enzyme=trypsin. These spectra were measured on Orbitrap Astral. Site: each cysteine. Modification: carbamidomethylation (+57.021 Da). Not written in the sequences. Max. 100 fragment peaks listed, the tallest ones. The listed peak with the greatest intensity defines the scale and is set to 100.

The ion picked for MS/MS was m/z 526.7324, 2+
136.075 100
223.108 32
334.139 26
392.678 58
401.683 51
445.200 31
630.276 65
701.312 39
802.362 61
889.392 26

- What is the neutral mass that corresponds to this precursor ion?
  With 1.00728 as the proton mass, (m/z − 1.00728) × 2 = 1051.450 Da.

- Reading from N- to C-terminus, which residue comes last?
  Arginine (R).

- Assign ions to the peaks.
  y5 = 630.276, y6 +A = 701.312, y7 +T = 802.362, y7++ = 401.683, y8 +S = 889.392, y8++ = 445.200, y7-H2O++ = 392.678, b3-H2O = 334.139, a2 = 223.108, immonium Y = 136.075

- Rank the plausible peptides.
  1. YSTAGTHCR (99%)

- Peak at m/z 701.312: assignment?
  The identity of the m/z 701.312 peak is y6: the last 6 residues (AGTHCR), charge 1+.

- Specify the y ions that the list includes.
  y5, y6, y7 and y8.

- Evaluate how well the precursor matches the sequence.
  The m/z should be 526.7325 in theory, so the error is -0.3 ppm.

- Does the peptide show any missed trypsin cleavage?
  No, none.